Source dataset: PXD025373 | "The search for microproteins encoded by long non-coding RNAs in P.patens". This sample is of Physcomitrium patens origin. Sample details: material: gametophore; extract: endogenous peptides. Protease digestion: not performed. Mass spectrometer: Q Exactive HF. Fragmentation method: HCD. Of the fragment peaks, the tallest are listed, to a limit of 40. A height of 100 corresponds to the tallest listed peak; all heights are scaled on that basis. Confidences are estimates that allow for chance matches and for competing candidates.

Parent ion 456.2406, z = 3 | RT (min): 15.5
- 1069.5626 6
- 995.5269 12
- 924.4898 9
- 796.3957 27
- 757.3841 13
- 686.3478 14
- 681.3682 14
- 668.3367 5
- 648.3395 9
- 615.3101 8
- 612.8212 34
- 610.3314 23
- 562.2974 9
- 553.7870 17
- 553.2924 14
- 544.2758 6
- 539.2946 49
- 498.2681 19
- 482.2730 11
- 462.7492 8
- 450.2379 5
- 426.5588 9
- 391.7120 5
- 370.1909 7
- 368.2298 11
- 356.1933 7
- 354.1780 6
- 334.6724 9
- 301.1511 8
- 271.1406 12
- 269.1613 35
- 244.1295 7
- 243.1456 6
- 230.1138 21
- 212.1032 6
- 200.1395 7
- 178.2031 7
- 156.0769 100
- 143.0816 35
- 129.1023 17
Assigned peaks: 156.0769: y1; 269.1613: y2; 368.2298: y3; 482.2730: y4; 539.2946: y5; 610.3314: y6; 681.3682: y7; 796.3957: y8; 924.4898: y9; 462.7492: y9++; 995.5269: y10; 498.2681: y10++; 562.2974: y11++; 612.8212: y12++; 648.3395: y13++; 143.0816: b2; 244.1295: b3; 686.3478: b7; 757.3841: b8; 553.2924: y11-H2O++; 553.7870: y11-NH3++; 354.1780: b4-H2O; 668.3367: b7-H2O; 334.6724: b7-H2O++; 370.1909: b8-H2O++; 450.2379: prec-H2O+++; 200.1395: internal AK; 212.1032: internal TQ-H2O; 230.1138: internal TQ; 271.1406: internal GNV; 301.1511: internal ATQ
Best candidate: AATQAKDAAGNVLH
Confidence in the match: very high
Modified residues: none | Monoisotopic mass: 1365.7001 Da | Error: -0.1 ppm | Matched intensity: 89% | Backbone bonds with an ion: 13 of 13 | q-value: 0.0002 | Protein: Uncharacterized protein (LOC112289949, A9SU24) | Order not fixed by the main ion series: none